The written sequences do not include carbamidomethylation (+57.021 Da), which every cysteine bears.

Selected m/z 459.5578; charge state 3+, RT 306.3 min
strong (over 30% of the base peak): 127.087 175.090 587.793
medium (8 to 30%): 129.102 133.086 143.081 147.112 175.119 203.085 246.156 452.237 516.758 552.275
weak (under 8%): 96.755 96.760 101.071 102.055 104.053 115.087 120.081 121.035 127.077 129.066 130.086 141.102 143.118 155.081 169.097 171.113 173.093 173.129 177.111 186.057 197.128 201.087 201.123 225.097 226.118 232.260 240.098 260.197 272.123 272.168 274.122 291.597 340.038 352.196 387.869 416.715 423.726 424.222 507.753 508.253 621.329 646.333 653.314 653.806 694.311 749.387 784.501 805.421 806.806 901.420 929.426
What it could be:
* AMAAEAEATREAR, 0.99
Modifications: none
Calculated mass: 1375.6514 Da
Mass error: +0.1 ppm
Intensity explained: 57%
Cleavages seen: 9 of 12
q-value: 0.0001
From protein: Band 7 domain-containing protein (TRIADDRAFT_63487, B3RKW0)
Protein positions: 210-222
Measured neutral mass: 1375.652 Da
Residues whose order the peaks leave open: A8-E11
Fragment annotation:
* 102.055 = E immonium
* 104.053 = M immonium
* 115.087 = int AA-CO
* 143.081 = int AA
* 155.081 = int AT-H2O
* 173.093 = int AT
* 175.090 = a(2)
* 175.119 = y(1)
* 201.087 = int AE
* 203.085 = b(2)
* 246.156 = y(2)
* 272.123 = int AAE
* 274.122 = b(3)
* 352.196 = y(6)^2+
* 416.715 = y(7)^2+
* 452.237 = y(8)^2+
* 507.753 = y(9)-H2O^2+
* 516.758 = y(9)^2+
* 552.275 = y(10)^2+
* 587.793 = y(11)^2+
* 653.314 = y(12)^2+

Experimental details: The sample was taken from Trichoplax sp. H2. Sample details: material: whole animals. The peptides result from digestion with trypsin. MS2 spectra: HCD, acquired on Q Exactive.